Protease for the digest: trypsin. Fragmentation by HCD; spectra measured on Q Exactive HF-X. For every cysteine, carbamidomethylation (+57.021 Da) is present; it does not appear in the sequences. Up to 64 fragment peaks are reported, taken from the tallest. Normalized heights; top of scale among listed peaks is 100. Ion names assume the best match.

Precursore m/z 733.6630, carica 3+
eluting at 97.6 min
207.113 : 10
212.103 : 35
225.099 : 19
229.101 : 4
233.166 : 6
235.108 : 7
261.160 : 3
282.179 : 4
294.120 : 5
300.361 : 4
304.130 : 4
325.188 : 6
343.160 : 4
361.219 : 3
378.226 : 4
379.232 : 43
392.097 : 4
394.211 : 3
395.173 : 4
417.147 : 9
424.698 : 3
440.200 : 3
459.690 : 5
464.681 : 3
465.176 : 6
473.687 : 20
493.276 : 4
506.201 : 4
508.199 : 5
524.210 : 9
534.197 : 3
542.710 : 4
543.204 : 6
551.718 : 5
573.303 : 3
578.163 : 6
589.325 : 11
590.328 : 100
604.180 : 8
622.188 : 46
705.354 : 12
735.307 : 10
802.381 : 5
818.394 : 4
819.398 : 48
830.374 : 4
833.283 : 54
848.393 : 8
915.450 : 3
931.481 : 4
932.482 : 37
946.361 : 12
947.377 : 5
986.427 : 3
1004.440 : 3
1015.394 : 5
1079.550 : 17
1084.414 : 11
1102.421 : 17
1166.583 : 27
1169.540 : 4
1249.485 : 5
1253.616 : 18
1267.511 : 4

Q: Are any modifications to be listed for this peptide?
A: Modified: yes (phosphorylation on S3 and a SILAC label on K19).

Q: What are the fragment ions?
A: 282.179 [y2]; 379.232 [y3]; 493.276 [y4]; 590.328 [y5]; 705.354 [y6]; 819.398 [y7]; 932.482 [y8]; 1079.550 [y9]; 1166.583 [y10]; 1253.616 [y11]; 225.099 [b2]; 392.097 [b3]; 622.188 [b5]; 833.283 [b7]; 417.147 [b7^2]; 946.361 [b8]; 473.687 [b8^2]; 1267.511 [b11]; 361.219 [y3-18]; 573.303 [y5-17]; 915.450 [y8-17]; 294.120 [b3-98]; 524.210 [b5-98]; 604.180 [b5-18]; 735.307 [b7-98]; 848.393 [b8-98]; 424.698 [b8-98^2]; 464.681 [b8-18^2]; 465.176 [b8-17^2]; 1015.394 [b9-18]; 508.199 [b9-18^2]; 1102.421 [b10-18]; 551.718 [b10-18^2]; 1249.485 [b11-18]; 207.113 [internal-SF-28]; 212.103 [internal-PN]; 229.101 [internal-PM]; 233.166 [internal-FL-28]; 235.108 [internal-SF]; 261.160 [internal-FL]; 325.188 [internal-PNL]; 343.160 [internal-LND]; 440.200 [internal-PNPM]

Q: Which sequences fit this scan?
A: SHS[Phospho]TEPNLSSFLNDPNPMK[Label:2H(4)] [firm, 98%]